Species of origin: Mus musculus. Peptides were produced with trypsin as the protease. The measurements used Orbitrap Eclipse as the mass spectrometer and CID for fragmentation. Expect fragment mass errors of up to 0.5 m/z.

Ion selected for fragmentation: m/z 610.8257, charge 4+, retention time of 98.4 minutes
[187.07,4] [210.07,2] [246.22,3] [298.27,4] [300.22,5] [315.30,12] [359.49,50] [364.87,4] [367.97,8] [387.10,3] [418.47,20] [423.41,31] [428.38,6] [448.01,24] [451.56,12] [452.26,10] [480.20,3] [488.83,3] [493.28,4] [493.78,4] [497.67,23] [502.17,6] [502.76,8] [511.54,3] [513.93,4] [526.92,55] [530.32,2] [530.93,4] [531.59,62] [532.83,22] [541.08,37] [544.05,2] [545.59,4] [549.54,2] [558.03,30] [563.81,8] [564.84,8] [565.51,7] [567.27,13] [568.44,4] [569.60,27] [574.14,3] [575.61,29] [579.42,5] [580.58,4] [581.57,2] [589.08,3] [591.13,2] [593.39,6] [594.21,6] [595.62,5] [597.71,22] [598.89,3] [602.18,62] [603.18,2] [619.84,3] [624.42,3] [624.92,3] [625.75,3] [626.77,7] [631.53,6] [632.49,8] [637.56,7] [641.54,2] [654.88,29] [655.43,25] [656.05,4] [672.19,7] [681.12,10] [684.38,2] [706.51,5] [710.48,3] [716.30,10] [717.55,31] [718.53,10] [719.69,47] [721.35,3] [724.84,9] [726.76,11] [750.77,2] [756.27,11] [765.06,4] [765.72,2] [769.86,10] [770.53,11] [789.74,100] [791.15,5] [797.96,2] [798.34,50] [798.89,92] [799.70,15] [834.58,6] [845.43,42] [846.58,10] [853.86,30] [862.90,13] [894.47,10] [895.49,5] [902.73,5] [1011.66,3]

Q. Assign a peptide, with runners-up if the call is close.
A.
1. [TMTpro]-ILWQGTEDLSVPGVEHEAR (0.99)

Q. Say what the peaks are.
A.
246.22  y2
359.49  b3++
418.47  b1
448.01  y8++
497.67  y9++
531.59  b2
541.08  y10++
575.61  y16+++
597.71  y11++
641.54  y5
654.88  y12++
681.12  b9++
717.55  b3
718.53  b3 13C
719.69  y13++
724.84  b10++
769.86  y14++
798.34  y15++
845.43  b4
846.58  b4 13C
862.90  y16++
894.47  y8
895.49  y8 13C
902.73  b5

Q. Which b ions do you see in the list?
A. b1, b2, b3, b4, b5, b9 and b10.

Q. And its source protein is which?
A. Retinal rod rhodopsin-sensitive cGMP 3',5'-cyclic phosphodiesterase subunit delta (Pde6d, O55057), residues 30 to 48.

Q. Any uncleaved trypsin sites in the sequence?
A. No site was missed.